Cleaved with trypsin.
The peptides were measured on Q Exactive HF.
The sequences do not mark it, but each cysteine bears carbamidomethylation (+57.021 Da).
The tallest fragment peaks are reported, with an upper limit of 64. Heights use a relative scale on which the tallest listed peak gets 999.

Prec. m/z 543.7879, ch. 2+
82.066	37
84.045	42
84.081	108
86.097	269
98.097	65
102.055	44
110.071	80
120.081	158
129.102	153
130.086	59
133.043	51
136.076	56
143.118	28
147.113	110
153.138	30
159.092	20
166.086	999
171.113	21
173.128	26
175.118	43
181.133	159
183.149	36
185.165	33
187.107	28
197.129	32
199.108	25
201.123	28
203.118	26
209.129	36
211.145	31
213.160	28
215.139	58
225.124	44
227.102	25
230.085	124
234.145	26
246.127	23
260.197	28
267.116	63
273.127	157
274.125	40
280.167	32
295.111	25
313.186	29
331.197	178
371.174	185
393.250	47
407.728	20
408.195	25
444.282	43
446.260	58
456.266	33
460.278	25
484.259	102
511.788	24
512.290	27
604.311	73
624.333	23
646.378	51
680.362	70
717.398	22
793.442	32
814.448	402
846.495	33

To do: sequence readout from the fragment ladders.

A neutral mass of 1085.561 Da follows from the precursor at m/z 543.7879 with charge 2+.

The y series is read from the C-terminus and starts from water plus a proton (19.018):
y1 147.113: +128.095 = K
y2 234.145: +87.032 = S
y3 331.197: +97.052 = P
y4 444.282: +113.085 = L/I
y5 604.311: +160.029 = C(+57.02)
y6 717.398: +113.087 = L/I
y7 814.448: +97.050 = P
Gap between the last y ion and the whole peptide (MH+): 272.12 = residues not identified by this step

Reading, N- to C-terminus: <272.12>PLCLPSK (unresolved stretches are given as masses). Any L could be I.

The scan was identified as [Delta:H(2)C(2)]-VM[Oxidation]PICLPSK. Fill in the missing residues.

[Delta:H(2)C(2)]-VM[Oxidation] accounts for the 272.12 gap (calc. 272.119).
The peptide's calculated mass is 1085.561 Da.

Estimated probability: 0.90
Ions assigned:
84.081 → imm(K-NH3)
86.097 → imm(L/I)
98.097 → a1
129.102 → y1-H2O
130.086 → y1-NH3
133.043 → imm(C(cam))
147.113 → y1
209.129 → b2-CH4SO
234.145 → y2
273.127 → b2
313.186 → y3-H2O
331.197 → y3
371.174 → PIC internal
407.728 → y7++
444.282 → y4
484.259 → PICL internal
511.788 → parent-CH4SO++
512.290 → parent-CH4SO++ 13C
604.311 → y5
717.398 → y6
814.448 → y7